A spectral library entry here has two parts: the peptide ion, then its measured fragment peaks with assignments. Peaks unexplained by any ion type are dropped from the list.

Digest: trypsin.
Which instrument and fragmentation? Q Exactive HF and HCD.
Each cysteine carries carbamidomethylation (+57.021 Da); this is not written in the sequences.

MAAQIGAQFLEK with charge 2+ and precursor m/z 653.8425
x = 792.425 | int = 100 | ann = y7
x = 203.085 | int = 62 | ann = b2
x = 905.510 | int = 60 | ann = y8
x = 175.090 | int = 43 | ann = a2
x = 200.103 | int = 33 | ann = internal-AQ
x = 274.122 | int = 29 | ann = b3
x = 536.306 | int = 25 | ann = y4
x = 1016.547 | int = 22 | ann = y9-NH3
x = 402.181 | int = 21 | ann = b4
x = 1104.605 | int = 18 | ann = y10
x = 271.141 | int = 18 | ann = internal-AAQ
x = 389.241 | int = 15 | ann = y3
x = 147.113 | int = 14 | ann = y1
x = 257.124 | int = 13 | ann = internal-GAQ
x = 508.282 | int = 12 | ann = y9-H2O^2
x = 120.081 | int = 12 | ann = imm F
x = 735.406 | int = 12 | ann = y6
x = 664.372 | int = 11 | ann = y5
x = 404.194 | int = 11 | ann = internal-GAQF
x = 258.146 | int = 11 | ann = y2-H2O
x = 129.102 | int = 10 | ann = y1-H2O
x = 276.156 | int = 9 | ann = y2
x = 1033.570 | int = 9 | ann = y9
x = 647.340 | int = 8 | ann = y5-NH3
Assignment confidence: 0.99

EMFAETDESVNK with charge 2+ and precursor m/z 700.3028
x = 120.081 | int = 100 | ann = imm F
x = 233.095 | int = 67 | ann = a2
x = 792.370 | int = 51 | ann = y7
x = 992.443 | int = 50 | ann = y9
x = 390.148 | int = 45 | ann = b3-H2O
x = 1139.512 | int = 42 | ann = y10
x = 261.155 | int = 41 | ann = y2
x = 921.422 | int = 39 | ann = y8
x = 261.090 | int = 34 | ann = b2
x = 576.300 | int = 22 | ann = y5
x = 447.258 | int = 22 | ann = y4
x = 129.102 | int = 20 | ann = y1-H2O
x = 219.112 | int = 20 | ann = internal-FA
x = 903.417 | int = 17 | ann = y8-H2O
x = 191.117 | int = 17 | ann = internal-FA-CO
x = 147.112 | int = 15 | ann = y1
x = 244.128 | int = 15 | ann = y2-NH3
x = 461.188 | int = 13 | ann = b4-H2O
x = 201.086 | int = 12 | ann = internal-AE
x = 408.163 | int = 12 | ann = b3
x = 691.324 | int = 10 | ann = y6
x = 348.152 | int = 9 | ann = internal-FAE
Assignment confidence: 0.99

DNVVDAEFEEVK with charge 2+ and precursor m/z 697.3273
x = 230.077 | int = 100 | ann = b2
x = 966.441 | int = 41 | ann = y8
x = 329.145 | int = 29 | ann = b3
x = 1065.509 | int = 29 | ann = y9
x = 851.415 | int = 12 | ann = y7
x = 651.331 | int = 10 | ann = y5
x = 212.067 | int = 8 | ann = b2-H2O
x = 202.082 | int = 7 | ann = a2
x = 406.160 | int = 6 | ann = internal-EFE
x = 504.271 | int = 6 | ann = y4
x = 463.181 | int = 6 | ann = internal-DAEF
x = 301.150 | int = 5 | ann = a3
x = 375.220 | int = 5 | ann = y3
x = 246.180 | int = 5 | ann = y2
x = 780.384 | int = 4 | ann = y6
x = 316.115 | int = 4 | ann = internal-DAE
x = 357.212 | int = 4 | ann = y3-H2O
Assignment confidence: 0.99

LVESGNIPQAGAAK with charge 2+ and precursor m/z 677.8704
x = 642.357 | int = 100 | ann = y7
x = 185.165 | int = 54 | ann = a2
x = 213.160 | int = 26 | ann = b2
x = 1142.576 | int = 21 | ann = y12
x = 1013.540 | int = 18 | ann = y11
x = 417.246 | int = 13 | ann = y5
x = 755.442 | int = 12 | ann = y8
x = 926.505 | int = 11 | ann = y10
x = 496.252 | int = 7 | ann = internal-PQAGAA
x = 346.208 | int = 6 | ann = y4
x = 226.119 | int = 6 | ann = internal-PQ
x = 388.147 | int = 6 | ann = internal-ESGN
x = 869.480 | int = 5 | ann = y9
x = 372.191 | int = 5 | ann = internal-SGNI
x = 425.214 | int = 5 | ann = internal-PQAGA
x = 1124.573 | int = 5 | ann = y12-H2O
x = 297.155 | int = 5 | ann = internal-PQA
x = 713.391 | int = 3 | ann = b7
x = 600.302 | int = 3 | ann = b6
x = 342.204 | int = 3 | ann = b3
Assignment confidence: 0.99

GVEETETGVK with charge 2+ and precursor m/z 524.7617
x = 129.102 | int = 100 | ann = a2
x = 892.424 | int = 42 | ann = y8
x = 634.340 | int = 36 | ann = y6
x = 157.097 | int = 32 | ann = b2
x = 404.250 | int = 25 | ann = y4
x = 763.382 | int = 22 | ann = y7
x = 303.202 | int = 17 | ann = y3
x = 147.112 | int = 14 | ann = y1
x = 874.419 | int = 13 | ann = y8-H2O
x = 231.096 | int = 8 | ann = internal-ET
x = 533.295 | int = 8 | ann = y5
x = 213.087 | int = 7 | ann = internal-ET-H2O
x = 745.372 | int = 6 | ann = y7-H2O
x = 246.181 | int = 6 | ann = y2
x = 130.086 | int = 6 | ann = y1-NH3
x = 241.082 | int = 5 | ann = internal-EE-H2O
x = 286.139 | int = 4 | ann = b3
x = 317.674 | int = 3 | ann = y6^2
x = 288.118 | int = 3 | ann = internal-ETG
x = 203.102 | int = 3 | ann = internal-ET-CO
x = 259.093 | int = 3 | ann = internal-EE
Assignment confidence: 0.99